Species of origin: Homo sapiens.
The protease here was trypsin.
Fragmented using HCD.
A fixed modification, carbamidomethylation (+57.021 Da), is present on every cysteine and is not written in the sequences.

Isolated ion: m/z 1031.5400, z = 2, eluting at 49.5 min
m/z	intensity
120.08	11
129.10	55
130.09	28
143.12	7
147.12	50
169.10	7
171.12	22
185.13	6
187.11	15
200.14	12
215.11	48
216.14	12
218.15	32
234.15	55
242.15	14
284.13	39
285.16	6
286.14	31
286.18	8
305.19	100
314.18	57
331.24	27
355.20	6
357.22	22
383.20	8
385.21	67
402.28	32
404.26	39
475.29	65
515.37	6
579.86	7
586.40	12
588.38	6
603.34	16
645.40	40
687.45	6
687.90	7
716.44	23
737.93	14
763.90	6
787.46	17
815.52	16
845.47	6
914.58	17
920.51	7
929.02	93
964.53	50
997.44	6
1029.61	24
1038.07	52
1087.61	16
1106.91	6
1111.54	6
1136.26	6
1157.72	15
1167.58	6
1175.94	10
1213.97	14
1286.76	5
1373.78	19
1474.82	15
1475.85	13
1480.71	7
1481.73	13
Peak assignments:
- y(1) +K, 147.12
- y(2) +S, 234.15
- y(3) +A, 305.19
- y(4) +V, 404.26
- y(5) +A, 475.29
- y(6) +I, 588.38
- y(7) +G, 645.40
- y(8) +A, 716.44
- y(1)-H2O, 129.10
- y(1)-NH3, 130.09
- y(2)-H2O, 216.14
- internal AGI, 242.15
- internal AVN, 285.16
- internal DVA, 286.14
- internal VDV, 314.18
- internal VDVA, 385.21
- imm(F), 120.08
Hits:
- (carb)-GKFGRVDVAVNCAGIAVASK - 90%
Molecular formula: C88H148N28O27S | Calculated monoisotopic mass: 2061.0789 Da | Intensity explained: 45% | Backbone bonds with an ion: 8 of 19 | Protein's organism: Homo sapiens | Observed mass: 2061.065 Da